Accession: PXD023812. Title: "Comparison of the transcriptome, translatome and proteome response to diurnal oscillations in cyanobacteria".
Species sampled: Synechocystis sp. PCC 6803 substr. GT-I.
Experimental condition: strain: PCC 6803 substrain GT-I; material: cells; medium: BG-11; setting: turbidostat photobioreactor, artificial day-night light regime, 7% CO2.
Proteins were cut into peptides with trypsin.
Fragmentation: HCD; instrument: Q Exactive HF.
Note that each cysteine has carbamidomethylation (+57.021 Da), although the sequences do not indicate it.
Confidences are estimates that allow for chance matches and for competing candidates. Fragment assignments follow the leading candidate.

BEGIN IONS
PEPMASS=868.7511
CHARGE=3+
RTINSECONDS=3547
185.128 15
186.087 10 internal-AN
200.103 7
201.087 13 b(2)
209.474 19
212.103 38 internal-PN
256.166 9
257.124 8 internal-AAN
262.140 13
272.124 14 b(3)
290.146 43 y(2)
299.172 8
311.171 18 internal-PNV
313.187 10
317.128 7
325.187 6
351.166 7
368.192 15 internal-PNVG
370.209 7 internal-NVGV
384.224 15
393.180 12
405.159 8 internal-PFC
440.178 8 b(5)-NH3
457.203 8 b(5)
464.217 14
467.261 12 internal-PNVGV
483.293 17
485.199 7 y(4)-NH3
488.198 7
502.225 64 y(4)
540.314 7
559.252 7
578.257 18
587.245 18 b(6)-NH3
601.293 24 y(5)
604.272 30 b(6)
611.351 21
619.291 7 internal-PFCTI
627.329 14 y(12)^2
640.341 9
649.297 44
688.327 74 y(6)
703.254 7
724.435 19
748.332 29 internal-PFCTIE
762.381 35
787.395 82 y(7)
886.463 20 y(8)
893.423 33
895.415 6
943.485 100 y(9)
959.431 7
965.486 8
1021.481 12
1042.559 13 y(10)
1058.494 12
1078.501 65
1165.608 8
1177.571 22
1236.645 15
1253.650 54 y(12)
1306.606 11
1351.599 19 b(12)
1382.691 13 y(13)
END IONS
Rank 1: AEAANFPFCTIEPNVGVVSVPDDR 0.99
Modifications: only the fixed ones; Monoisotopic mass: 2603.2326 Da; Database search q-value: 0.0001; Protein match: Ribosome-binding ATPase YchF (ychF, P73886); Position in protein: 27-50; Protein's organism: Synechocystis sp.; Measured neutral mass: 2603.231 Da
Probable co-eluting peptide: AIAQVGAISAGNDEEVGQMIANAMDK (3+), giving 185.128 b(2); 256.166 b(3); 262.140 y(2); 384.224 b(4); 393.180 y(3); 464.217 y(4); 483.293 b(5); 540.314 b(6); 578.257 y(5); 611.351 b(7); 649.297 y(6); 724.435 b(8); 762.381 y(7); 893.423 y(8); 1021.481 y(9); 1078.501 y(10); 1177.571 y(11); 1306.606 y(12)